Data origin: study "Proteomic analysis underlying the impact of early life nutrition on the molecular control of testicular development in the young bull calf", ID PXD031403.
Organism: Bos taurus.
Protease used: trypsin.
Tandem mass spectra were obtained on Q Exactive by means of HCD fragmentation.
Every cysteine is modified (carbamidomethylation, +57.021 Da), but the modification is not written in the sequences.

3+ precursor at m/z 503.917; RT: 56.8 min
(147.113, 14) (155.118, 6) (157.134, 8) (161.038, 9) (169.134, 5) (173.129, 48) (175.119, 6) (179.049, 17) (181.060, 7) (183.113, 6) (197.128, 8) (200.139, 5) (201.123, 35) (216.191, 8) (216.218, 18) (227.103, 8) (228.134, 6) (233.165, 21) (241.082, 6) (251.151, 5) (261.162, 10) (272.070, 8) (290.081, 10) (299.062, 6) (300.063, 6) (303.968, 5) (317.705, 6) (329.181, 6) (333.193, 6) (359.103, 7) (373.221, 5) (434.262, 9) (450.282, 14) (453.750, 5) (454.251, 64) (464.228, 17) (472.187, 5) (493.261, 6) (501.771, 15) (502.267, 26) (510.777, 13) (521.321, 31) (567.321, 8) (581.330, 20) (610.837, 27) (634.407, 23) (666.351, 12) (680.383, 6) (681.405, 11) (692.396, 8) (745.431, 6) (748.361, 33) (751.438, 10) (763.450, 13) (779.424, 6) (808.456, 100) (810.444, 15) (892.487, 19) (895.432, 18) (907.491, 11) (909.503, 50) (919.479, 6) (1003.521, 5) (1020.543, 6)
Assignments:
mz,ion
147.113,y1
261.162,y4^2
272.070,b2-H2O
290.081,b2
317.705,y5^2
329.181,internal SLQ
359.103,b3-H2O
373.221,y6-H2O^2
450.282,y3
472.187,b4-H2O
501.771,y8-H2O^2
502.267,y8-NH3^2
510.777,y8^2
521.321,y4
567.321,y9^2
610.837,y10^2
634.407,y5
666.351,y11-H2O^2
745.431,y6-H2O
763.450,y6
892.487,y7
1003.521,y8-NH3
1020.543,y8
Suggested sequence: CQ[Deamidated]SLQEELAFRK 99%
Modifications: deamidation on Q2 | Molecular formula: C64H104N18O22S | Monoisotopic mass: 1508.7293 Da | Matched intensity: 31% | From protein: Lamin-B2 (LMNB2, F1MJI7) | Residues: 216-227 | Taxon: Bos taurus | Neutral mass: 1508.729 Da